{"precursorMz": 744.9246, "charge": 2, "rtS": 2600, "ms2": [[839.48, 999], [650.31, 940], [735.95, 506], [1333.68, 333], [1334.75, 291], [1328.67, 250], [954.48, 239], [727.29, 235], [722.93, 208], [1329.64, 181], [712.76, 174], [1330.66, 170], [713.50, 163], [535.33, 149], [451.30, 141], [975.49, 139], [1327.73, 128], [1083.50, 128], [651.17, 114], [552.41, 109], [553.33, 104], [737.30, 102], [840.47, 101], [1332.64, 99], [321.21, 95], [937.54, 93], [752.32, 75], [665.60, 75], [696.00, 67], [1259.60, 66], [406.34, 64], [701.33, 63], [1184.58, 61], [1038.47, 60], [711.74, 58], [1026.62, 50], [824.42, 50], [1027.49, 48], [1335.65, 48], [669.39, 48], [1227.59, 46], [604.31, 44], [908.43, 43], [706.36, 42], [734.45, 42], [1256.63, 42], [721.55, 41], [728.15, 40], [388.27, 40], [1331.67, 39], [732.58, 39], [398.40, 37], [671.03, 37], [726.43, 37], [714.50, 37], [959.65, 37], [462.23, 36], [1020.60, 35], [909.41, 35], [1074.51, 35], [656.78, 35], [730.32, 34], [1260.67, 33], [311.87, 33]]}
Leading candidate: (tmtpro)-TEN(deam)SSLTK(tmtpro) [very strong]
Precursor mass error: +1.2 ppm
Bonds covered: 7 of 7
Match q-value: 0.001
Protein's organism: Homo sapiens
Observed mass: 1487.835 Da
Residues whose order the peaks leave open: none
Ions assigned: 451.30: y1, 552.41: y2, 839.48: y5, 954.48: y6, 1083.50: y7, 406.34: b1, 650.31: b3, 737.30: b4, 824.42: b5, 1038.47: b7, 734.45: y4-H2O, 1020.60: b7-H2O, 535.33: b2 or y2-NH3, 937.54: b6 or y6-NH3, 735.95: prec-H2O++, 651.17: b3 M+1, 840.47: y5 M+1

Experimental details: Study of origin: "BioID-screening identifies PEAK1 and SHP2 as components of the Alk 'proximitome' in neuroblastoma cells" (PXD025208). Sample species: Homo sapiens. Experimental condition: strain: neuroblastoma cell line expressing inducible ALK-BirA*; material: cells; extract: streptavidin pull-down of biotinylated proteins. Protease: trypsin. Mass spectrometer: Orbitrap Fusion Lumos. Fragmentation method: CID. Expect fragment mass errors of up to 0.5 m/z.